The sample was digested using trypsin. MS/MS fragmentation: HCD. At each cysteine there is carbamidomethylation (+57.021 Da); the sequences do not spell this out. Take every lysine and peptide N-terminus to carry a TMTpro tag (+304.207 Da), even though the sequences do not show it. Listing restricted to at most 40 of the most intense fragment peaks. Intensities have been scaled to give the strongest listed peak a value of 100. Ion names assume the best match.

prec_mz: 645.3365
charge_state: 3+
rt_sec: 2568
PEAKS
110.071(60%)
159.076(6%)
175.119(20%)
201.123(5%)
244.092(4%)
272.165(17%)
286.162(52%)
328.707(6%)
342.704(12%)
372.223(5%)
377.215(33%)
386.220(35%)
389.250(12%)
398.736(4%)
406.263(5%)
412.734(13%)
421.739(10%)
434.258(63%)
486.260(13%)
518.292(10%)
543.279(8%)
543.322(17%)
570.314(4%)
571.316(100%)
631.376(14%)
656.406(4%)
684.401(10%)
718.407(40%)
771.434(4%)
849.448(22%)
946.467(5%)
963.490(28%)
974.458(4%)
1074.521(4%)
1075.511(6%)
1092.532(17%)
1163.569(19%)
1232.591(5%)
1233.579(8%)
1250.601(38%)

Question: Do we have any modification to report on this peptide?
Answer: No, none to report.

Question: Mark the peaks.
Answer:
571.316: b2
434.258: b1
110.071: immonium H
286.162: b2 2+
718.407: y6
1250.601: y11
386.220: b4 2+
377.215: b4-H2O 2+
963.490: y8
849.448: y7
175.119: y1
1163.569: y10
543.322: a2
1092.532: y9
631.376: y5
412.734: b5-H2O 2+
486.260: b6 2+
389.250: y3
342.704: b3 2+
518.292: y4
421.739: b5 2+
684.401: b3
543.279: b7 2+
1233.579: y11-NH3
1075.511: y9-NH3
159.076: int. SA
201.123: int. IS
372.223: y3-NH3
1232.591: y11-H2O
946.467: y8-NH3
406.263: a1
1074.521: y9-H2O
771.434: b4
656.406: a3
244.092: int. EN

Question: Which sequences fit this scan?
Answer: EHISAENMSLETLR 99%

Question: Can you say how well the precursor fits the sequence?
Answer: Theoretical m/z = 645.3373, thus error = -1.2 ppm.

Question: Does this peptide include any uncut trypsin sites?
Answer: None.